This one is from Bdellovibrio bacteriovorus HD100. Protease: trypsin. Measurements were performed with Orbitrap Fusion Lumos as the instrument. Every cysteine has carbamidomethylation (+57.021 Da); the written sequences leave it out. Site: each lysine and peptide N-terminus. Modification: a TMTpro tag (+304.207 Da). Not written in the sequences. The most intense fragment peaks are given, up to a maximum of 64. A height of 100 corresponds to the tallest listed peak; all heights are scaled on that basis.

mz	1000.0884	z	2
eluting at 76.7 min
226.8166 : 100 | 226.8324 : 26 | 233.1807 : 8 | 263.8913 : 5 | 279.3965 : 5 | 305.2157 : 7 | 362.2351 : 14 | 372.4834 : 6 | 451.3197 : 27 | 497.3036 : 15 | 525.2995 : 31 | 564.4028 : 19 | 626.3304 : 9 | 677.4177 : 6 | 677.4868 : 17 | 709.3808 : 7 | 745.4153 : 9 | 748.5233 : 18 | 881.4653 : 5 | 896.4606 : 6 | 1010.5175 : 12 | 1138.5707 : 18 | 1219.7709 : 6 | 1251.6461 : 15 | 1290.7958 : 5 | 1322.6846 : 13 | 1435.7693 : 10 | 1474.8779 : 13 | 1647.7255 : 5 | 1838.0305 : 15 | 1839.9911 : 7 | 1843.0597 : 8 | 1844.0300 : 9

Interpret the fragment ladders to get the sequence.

The uncharged mass of the precursor at m/z 1000.0884 (2+) is 1998.162 Da.

y ions, from the C-terminus, starting at water plus a proton (19.018):
y1 451.3197: +432.3019 = K(+304.21)
y2 564.4028: +113.0831 = L/I
y3 677.4868: +113.0840 = L/I
y4 748.5233: +71.0365 = A
y? 1219.7709: +471.2476 = residues not identified by this step
y? 1290.7958: +71.0249 = A
y? 1474.8779: +184.0821 = possibly P + S (order not shown)
The gap from the last y ion to the whole peptide (MH+) is 524.29, which corresponds to possibly G + Y, after taking off the terminal +304.21 (order not shown)

b series, N-terminal end first, starting from the mass of a proton (1.007):
b1 362.2351: +361.2278 = G with the terminal +304.21
b2 525.2995: +163.0644 = Y
b4 709.3808: +184.0813 = possibly P + S (order not shown)
b6 881.4653: +172.0845 = possibly A + T (order not shown)
b7 1010.5175: +129.0522 = E
b8 1138.5707: +128.0532 = Q
b9 1251.6461: +113.0754 = L/I
b10 1322.6846: +71.0385 = A
b11 1435.7693: +113.0847 = L/I
Whole peptide (MH+, less water) minus the last b ion: 545.39 = possibly K(+304.21) + L/I (order not shown)

Across the two ladders, b 881.4653 to the complement of y 1219.7709: 101.06 = T

What the steps support is GY[184.0813 Da]ATEQLALLK; they leave the rest open. Any L could be I.

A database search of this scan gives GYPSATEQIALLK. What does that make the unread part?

Gap 184.0813 -> PS (184.085)
Total: 1998.165 Da calculated, 1998.162 Da from the precursor.

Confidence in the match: 99%
Fragment matches:
m/z 525.2995: b2
m/z 451.3197: y1
m/z 564.4028: y2
m/z 1138.5707: b8
m/z 748.5233: y4
m/z 677.4868: y3
m/z 1251.6461: b9
m/z 497.3036: a2
m/z 362.2351: b1
m/z 1474.8779: y11
m/z 1322.6846: b10
m/z 1010.5175: b7
m/z 1435.7693: b11
m/z 709.3808: b4
m/z 305.2157: whole tag
m/z 1219.7709: y8
m/z 881.4653: b6
m/z 1290.7958: y9